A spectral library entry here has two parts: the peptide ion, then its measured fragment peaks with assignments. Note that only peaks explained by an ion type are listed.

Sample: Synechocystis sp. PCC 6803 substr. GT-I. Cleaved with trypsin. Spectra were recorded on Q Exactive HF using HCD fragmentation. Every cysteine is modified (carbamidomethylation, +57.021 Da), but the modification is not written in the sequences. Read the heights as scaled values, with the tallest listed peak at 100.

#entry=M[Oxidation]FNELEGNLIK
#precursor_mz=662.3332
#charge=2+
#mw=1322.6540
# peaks
120.081	42 (imm. F)
129.102	21 (y1-H2O)
130.086	18 (y1-NH3)
147.113	30 (y1)
231.113	14 (b2-CH4SO)
244.093	6 (internal NE)
260.197	18 (y2)
267.116	100 (a2)
285.155	4 (internal GNL)
295.111	28 (b2)
345.155	6 (b3-CH4SO)
373.280	6 (y3)
409.153	17 (b3)
474.199	5 (b4-CH4SO)
538.197	9 (b4)
544.347	39 (y5)
630.337	14 (p-CH4SO 2+)
630.834	18 (p-CH4SO 2+ iso1)
653.824	4 (p-NH3 2+)
673.388	35 (y6)
786.471	41 (y7)
897.509	7 (y8-H2O)
915.516	30 (y8)
1012.533	8 (y9-NH3)
1029.557	51 (y9)
1176.623	8 (y10)
END
Estimated probability: 99%

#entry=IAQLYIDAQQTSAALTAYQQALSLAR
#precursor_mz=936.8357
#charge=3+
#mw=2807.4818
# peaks
200.104	11 (internal AQ)
201.124	9 (internal LS)
229.119	9 (internal ID)
242.150	11 (internal QL)
246.156	15 (y2)
257.125	10 (internal QQ)
277.155	10 (internal LY)
292.130	9 (internal YQ)
300.155	11 (internal IDA)
313.187	62 (b3)
359.240	13 (y3)
390.239	10 (internal LYI)
405.214	6 (internal QLY)
426.271	28 (b4)
443.188	7 (internal DAQQ)
446.273	58 (y4)
476.251	12 (internal AQLY)
559.354	34 (y5)
561.341	7 (a5)
572.307	9 (b5-NH3)
589.335	37 (b5)
630.394	28 (y6)
702.420	37 (b6)
758.452	55 (y7)
817.445	10 (b7)
869.488	4 (y8-NH3)
886.512	57 (y8)
1016.543	13 (b9)
1049.576	100 (y9)
1120.611	78 (y10)
1144.596	12 (b10)
1221.661	89 (y11)
1245.641	9 (b11)
1334.744	35 (y12)
1405.776	24 (y13)
1474.750	9 (b14)
1476.816	16 (y14)
1563.851	14 (y15)
END
Estimated probability: 99%

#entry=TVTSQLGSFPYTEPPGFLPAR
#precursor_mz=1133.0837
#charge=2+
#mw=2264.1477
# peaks
171.076	1 (internal TS-H2O)
173.129	6 (a2)
175.119	4 (y1)
189.087	2 (internal TS)
201.124	7 (b2)
216.098	3 (internal SQ)
242.150	2 (internal QL)
284.160	2 (b3-H2O)
299.135	3 (internal TSQ-H2O)
302.171	5 (b3)
317.145	8 (internal TSQ)
329.182	2 (internal SQL)
343.209	16 (y3)
371.192	4 (b4-H2O)
386.202	1 (internal SQLG)
389.203	1 (b4)
399.202	2 (internal PPGF)
430.229	3 (internal TSQL)
456.293	6 (y4)
489.266	1 (a5)
491.213	1 (internal PYTE)
499.251	7 (b5-H2O)
512.286	2 (internal PPGFL)
517.262	5 (b5)
602.348	1 (a6)
603.359	2 (y5)
612.335	8 (b6-H2O)
630.346	5 (b6)
660.382	1 (y6)
669.356	4 (b7-H2O)
672.850	2 (y12 2+)
687.366	2 (b7)
746.391	2 (y13 2+)
756.389	4 (b8-H2O)
774.399	2 (b8)
837.459	4 (y8-NH3)
854.488	80 (y8)
903.457	7 (b9-H2O)
921.471	4 (b9)
983.531	8 (y9)
1084.580	9 (y10)
1247.644	5 (y11)
1326.685	2 (y12-H2O)
1327.683	2 (y12-H2O iso1)
1344.696	100 (y12)
1393.657	1 (b13-H2O)
1491.763	22 (y13)
1578.795	13 (y14)
1617.802	2 (y15-H2O)
1635.818	38 (y15)
1748.901	13 (y16)
1876.958	1 (y17)
END
Estimated probability: 99%